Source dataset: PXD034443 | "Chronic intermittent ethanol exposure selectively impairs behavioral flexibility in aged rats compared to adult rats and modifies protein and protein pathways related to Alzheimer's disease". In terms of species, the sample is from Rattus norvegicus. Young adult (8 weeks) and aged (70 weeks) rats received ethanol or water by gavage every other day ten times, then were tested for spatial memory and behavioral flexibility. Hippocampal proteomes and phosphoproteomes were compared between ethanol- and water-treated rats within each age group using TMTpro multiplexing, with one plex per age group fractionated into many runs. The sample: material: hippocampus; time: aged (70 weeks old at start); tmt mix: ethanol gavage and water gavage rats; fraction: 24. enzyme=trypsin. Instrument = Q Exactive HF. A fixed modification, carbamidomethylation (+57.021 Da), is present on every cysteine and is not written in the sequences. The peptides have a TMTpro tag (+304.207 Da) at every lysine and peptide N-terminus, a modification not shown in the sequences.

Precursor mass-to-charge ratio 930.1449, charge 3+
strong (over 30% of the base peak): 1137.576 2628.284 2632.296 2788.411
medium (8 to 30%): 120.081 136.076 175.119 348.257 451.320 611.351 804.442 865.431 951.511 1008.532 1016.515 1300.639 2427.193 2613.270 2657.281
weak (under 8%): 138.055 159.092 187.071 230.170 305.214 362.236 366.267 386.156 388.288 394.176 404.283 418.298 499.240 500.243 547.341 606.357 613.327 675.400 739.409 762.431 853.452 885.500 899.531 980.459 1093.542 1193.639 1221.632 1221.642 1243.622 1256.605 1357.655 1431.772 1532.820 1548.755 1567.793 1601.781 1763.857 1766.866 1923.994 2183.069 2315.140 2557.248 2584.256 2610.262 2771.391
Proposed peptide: unidentified